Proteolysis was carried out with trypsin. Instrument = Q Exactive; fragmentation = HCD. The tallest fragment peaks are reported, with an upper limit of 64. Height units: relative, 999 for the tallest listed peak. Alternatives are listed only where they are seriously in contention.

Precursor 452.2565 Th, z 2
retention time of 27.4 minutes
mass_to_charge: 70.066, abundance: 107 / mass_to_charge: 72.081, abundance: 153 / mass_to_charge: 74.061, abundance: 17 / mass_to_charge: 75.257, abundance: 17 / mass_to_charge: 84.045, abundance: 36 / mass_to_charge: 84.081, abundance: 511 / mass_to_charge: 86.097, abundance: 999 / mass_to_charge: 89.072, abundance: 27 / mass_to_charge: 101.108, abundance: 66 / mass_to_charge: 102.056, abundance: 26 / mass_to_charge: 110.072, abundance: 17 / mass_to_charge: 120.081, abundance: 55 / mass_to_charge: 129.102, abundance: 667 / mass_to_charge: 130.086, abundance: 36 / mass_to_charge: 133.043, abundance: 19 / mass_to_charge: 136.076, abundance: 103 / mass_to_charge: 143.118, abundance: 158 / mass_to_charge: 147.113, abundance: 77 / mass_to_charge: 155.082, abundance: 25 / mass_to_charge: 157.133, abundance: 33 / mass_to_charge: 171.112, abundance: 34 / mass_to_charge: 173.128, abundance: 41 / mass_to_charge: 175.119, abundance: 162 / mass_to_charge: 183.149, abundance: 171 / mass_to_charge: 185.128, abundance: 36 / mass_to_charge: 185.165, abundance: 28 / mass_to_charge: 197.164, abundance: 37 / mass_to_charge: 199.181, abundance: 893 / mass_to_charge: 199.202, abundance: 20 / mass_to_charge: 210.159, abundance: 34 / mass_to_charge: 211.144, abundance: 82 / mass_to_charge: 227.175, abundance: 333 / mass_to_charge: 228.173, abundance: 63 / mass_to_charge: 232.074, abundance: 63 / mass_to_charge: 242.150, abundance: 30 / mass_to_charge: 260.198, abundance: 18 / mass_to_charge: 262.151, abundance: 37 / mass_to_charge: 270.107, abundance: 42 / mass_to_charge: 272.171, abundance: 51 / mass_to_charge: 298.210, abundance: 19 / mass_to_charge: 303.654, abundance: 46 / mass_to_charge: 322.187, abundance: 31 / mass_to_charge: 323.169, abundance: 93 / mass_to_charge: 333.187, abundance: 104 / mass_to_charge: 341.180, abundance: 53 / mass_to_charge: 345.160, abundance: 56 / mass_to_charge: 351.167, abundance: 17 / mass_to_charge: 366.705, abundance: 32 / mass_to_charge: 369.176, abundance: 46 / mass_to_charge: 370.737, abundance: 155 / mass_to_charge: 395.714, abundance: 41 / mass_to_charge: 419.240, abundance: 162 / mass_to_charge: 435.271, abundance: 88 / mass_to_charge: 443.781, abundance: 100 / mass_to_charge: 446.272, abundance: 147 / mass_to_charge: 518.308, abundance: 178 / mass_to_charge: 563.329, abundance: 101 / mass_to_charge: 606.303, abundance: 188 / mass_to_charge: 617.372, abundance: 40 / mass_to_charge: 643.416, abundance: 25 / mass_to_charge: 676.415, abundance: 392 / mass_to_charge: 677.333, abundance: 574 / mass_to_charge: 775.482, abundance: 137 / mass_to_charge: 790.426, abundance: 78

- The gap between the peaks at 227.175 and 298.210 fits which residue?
  Peak-to-peak difference 71.035; matches alanine (A), residue mass 71.037.

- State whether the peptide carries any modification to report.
  Yes - carbamidomethylation on C4.

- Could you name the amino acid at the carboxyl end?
  Arginine, symbol R.

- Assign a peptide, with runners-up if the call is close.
  LLAC[+57.0215]LASR, 99%

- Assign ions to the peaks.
  * 86.097 = L/I immonium
* 133.043 = C(cam) immonium
* 157.133 = internal-LA-CO
* 175.119 = y1
* 185.128 = internal-LA
* 199.181 = a2
* 227.175 = b2
* 232.074 = internal-AC[+57.0215]
* 262.151 = y2
* 298.210 = b3
* 303.654 = y5++
* 333.187 = y3
* 345.160 = internal-LAC[+57.0215]
* 395.714 = y7++
* 446.272 = y4
* 606.303 = y5
* 677.333 = y6
* 790.426 = y7